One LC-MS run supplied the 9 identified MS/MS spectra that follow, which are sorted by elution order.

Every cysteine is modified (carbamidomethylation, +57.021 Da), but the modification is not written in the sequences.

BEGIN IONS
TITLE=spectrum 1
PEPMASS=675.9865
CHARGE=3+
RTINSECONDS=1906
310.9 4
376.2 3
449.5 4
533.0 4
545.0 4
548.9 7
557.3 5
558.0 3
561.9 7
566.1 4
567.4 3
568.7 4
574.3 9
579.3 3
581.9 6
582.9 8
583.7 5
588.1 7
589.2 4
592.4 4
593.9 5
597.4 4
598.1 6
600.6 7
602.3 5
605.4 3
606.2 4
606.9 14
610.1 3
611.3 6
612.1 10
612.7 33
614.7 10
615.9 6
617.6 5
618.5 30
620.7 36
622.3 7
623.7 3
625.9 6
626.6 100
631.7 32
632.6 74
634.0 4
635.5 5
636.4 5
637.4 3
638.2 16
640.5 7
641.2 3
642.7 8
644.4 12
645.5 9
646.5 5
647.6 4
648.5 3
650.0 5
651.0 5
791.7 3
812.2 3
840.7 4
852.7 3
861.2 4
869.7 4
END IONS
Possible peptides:
  DRNHENESEEDRARRI - 90%
Matched peaks: b(10)++ (620.7) | b(15)+++ (632.6) | b(10)-H2O++ or b(10)-NH3++ (612.1)

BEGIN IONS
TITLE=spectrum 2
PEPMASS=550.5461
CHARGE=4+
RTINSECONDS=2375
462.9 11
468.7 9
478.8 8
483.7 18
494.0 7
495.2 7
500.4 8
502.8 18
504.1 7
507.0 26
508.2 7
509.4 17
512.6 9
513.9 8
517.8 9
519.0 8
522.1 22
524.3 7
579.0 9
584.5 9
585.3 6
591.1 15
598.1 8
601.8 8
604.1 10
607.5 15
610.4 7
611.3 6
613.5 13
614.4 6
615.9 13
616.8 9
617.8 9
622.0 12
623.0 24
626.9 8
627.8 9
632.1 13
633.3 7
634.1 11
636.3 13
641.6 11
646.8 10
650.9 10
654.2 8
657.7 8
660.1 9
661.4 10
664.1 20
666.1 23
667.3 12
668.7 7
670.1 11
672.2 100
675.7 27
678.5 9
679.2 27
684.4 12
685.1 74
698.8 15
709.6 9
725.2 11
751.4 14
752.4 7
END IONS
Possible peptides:
  DANESHKPKKISLSSKSTLE - 99%
Matched peaks: y(7)+ (751.4) | y(13)++ (709.6) | y(18)+++ (672.2) | b(6)+ (654.2) | b(19)+++ (685.1) | y(7)+ M+1 (752.4)

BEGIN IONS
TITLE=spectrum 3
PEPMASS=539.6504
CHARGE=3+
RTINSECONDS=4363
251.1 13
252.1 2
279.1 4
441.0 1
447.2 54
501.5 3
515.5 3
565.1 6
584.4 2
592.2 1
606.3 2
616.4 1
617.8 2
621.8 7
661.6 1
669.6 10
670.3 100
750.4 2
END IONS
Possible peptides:
  DYPIVGISKVERLK - 90%
Matched peaks: y(9)++ (515.5) | y(10)++ (565.1) | y(11)++ (621.8) | y(12)++ (669.6) | y(12)+++ (447.2) | y(13)+++ (501.5) | b(2)+ (279.1) | a(2)+ (251.1)

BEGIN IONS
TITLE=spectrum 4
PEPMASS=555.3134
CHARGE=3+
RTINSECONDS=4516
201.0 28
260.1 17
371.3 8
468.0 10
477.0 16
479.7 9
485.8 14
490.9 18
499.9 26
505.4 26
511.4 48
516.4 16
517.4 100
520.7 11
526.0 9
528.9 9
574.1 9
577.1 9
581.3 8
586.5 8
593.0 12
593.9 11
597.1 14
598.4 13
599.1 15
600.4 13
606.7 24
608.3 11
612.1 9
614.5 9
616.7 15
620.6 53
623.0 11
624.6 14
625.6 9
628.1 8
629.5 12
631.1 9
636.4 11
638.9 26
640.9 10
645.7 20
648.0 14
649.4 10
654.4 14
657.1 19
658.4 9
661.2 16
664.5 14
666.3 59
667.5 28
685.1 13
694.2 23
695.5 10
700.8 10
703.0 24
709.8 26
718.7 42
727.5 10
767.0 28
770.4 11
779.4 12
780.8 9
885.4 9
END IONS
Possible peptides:
  DLKKLEGTIDYQKL - 99%
Matched peaks: y(2)+ (260.1) | y(5)+ (666.3) | y(6)+ (779.4) | y(11)++ (654.4) | y(12)++ (718.7) | y(13)+++ (517.4) | b(5)+ (598.4) | b(6)+ (727.5) | b(8)+ (885.4) | b(9)++ (499.9) | b(11)++ (638.9) | b(12)++ (703.0) | b(13)++ (767.0) | a(2)+ (201.0) | y(5)+ M+1 (667.5)

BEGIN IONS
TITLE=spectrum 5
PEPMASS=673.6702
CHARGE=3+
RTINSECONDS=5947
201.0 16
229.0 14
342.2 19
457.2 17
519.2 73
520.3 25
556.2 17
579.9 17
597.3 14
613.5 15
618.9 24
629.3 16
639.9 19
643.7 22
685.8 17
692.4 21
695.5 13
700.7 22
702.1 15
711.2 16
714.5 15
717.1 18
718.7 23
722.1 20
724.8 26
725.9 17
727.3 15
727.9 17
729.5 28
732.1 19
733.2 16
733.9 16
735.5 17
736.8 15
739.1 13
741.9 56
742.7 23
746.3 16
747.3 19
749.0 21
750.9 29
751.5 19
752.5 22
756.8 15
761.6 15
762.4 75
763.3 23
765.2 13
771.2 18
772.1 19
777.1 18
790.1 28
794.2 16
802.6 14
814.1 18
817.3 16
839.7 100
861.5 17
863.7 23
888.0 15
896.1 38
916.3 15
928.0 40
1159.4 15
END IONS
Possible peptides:
  DLIVDNASMQAVSRPQQF - 99%
Matched peaks: y(4)+ (519.2) | y(6)+ (762.4) | y(7)+ (861.5) | y(11)++ (639.9) | y(14)++ (790.1) | y(15)++ (839.7) | y(16)++ (896.1) | b(2)+ (229.0) | b(3)+ (342.2) | b(5)+ (556.2) | b(11)++ (579.9) | b(12)++ (629.3) | b(14)++ (750.9) | b(16)++ (863.7) | b(14)-H2O++ (741.9) | y(4)+ M+1 (520.3) | y(6)+ M+1 (763.3)

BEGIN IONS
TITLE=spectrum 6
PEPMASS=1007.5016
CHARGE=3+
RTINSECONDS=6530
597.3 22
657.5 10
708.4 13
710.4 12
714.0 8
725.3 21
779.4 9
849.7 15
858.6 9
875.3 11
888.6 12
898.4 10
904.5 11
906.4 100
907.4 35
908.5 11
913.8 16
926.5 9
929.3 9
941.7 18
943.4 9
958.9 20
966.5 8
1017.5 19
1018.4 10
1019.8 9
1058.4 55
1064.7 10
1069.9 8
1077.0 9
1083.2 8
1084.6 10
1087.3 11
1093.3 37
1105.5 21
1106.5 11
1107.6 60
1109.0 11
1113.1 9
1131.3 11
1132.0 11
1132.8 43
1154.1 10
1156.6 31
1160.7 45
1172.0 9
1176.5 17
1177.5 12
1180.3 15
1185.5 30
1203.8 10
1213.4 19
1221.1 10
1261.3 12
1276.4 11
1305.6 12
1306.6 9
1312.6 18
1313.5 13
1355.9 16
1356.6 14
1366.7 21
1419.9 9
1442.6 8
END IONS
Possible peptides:
  [+42.0106]-SCPIDSKKLEEICLEAAQPVLKASEY - 99%
Matched peaks: y(5)+ (597.3) | y(6)+ (710.4) | y(8)+ (906.4) | y(10)+ (1105.5) | y(11)+ (1176.5) | y(12)+ (1305.6) | y(22)++ (1261.3) | b(12)+ (1442.6) | b(14)++ (858.6) | b(18)++ (1058.4) | b(24)++ (1355.9) | y(9)-NH3+ (1017.5) | y(21)++ or b(21)-H2O++ (1203.8) | b(11)-NH3+ or b(23)++ (1312.6) | y(8)+ M+1 (907.4) | y(9)-NH3+ M+1 (1018.4) | y(11)+ M+1 (1177.5) | y(12)+ M+1 (1306.6)

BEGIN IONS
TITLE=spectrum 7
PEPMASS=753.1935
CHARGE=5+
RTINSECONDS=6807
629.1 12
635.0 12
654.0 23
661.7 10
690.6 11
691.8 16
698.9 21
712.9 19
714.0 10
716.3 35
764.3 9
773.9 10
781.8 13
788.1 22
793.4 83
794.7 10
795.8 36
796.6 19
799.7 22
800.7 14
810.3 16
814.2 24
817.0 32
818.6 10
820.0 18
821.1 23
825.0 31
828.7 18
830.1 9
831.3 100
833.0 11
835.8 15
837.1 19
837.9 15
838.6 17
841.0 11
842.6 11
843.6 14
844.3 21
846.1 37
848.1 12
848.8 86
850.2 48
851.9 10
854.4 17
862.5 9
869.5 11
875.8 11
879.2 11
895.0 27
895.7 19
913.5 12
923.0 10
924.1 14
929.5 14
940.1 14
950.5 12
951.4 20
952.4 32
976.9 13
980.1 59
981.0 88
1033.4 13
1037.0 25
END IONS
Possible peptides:
  DAWLEARGKTYSPSQIGGFILSKMRETASTYLGK - 90%
Matched peaks: y(18)++ (980.1) | y(22)+++ (795.8) | b(15)++ (846.1)

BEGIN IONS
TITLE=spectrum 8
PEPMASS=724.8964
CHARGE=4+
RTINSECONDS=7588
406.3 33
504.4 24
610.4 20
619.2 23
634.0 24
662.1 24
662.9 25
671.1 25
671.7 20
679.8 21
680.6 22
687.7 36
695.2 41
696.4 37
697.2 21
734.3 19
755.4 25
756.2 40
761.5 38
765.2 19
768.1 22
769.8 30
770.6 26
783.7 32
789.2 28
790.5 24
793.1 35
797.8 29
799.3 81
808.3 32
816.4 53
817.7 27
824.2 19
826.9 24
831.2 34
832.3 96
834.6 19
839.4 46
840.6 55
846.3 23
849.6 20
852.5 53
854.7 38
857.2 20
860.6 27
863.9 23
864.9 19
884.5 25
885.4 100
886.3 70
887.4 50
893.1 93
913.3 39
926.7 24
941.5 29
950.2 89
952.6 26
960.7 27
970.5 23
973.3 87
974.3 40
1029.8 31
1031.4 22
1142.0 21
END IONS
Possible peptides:
  DNSILGPAALSREPTILQPCVVLKAAY - 90%
Matched peaks: y(17)++ (973.3) | y(18)++ (1029.8) | y(20)+++ (734.3) | b(7)+ (697.2) | b(9)+ (839.4) | b(10)+ (952.6) | b(13)++ (662.9)

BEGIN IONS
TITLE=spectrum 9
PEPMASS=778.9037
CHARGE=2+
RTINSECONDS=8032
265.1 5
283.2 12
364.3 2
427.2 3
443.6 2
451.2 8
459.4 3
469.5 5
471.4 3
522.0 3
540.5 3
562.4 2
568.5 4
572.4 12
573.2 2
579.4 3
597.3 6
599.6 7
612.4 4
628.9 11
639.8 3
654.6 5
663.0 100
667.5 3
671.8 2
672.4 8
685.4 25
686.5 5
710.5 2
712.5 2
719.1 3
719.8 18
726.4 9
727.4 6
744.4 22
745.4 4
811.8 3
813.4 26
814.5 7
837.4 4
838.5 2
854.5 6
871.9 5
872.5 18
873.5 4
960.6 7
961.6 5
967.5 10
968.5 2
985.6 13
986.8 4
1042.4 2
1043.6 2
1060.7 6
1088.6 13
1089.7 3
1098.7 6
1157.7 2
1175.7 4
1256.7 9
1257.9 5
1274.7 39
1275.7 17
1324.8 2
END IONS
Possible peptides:
  DVPFLLQFQSVYT - 99%
Matched peaks: y(2)+ (283.2) | y(5)+ (597.3) | y(6)+ (744.4) | y(7)+ (872.5) | y(8)+ (985.6) | y(9)+ (1098.7) | b(4)+ (459.4) | b(5)+ (572.4) | b(6)+ (685.4) | b(7)+ (813.4) | b(8)+ (960.6) | b(9)+ (1088.6) | b(10)+ (1175.7) | b(11)+ (1274.7) | y(2)-H2O+ (265.1) | y(3)-H2O+ (364.3) | y(4)-H2O+ (451.2) | y(5)-H2O+ (579.4) | y(6)-H2O+ (726.4) | y(7)-H2O+ (854.5) | y(11)-H2O+ (1324.8) | y(11)-H2O++ (663.0) | b(6)-H2O+ (667.5) | b(10)-H2O+ (1157.7) | b(11)-H2O+ (1256.7) | a(9)+ (1060.7) | b(5)+ M+1 (573.2) | b(6)+ M+1 (686.5) | y(6)+ M+1 (745.4) | b(7)+ M+1 (814.5) | y(7)+ M+1 (873.5) | b(8)+ M+1 (961.6) | y(8)+ M+1 (986.8) | b(9)+ M+1 (1089.7) | b(11)-H2O+ M+1 (1257.9) | b(11)+ M+1 (1275.7)

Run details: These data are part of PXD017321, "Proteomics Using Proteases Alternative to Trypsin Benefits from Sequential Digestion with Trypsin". The sample under study is from Schizosaccharomyces pombe OY26. Conditions of this sample: strain: oy26; material: whole cell lysate; extract: in-gel digest with AspN. Enzyme: Asp-N. Acquired on LTQ Orbitrap Elite with CID. Fragment m/z values are accurate only to about 0.5.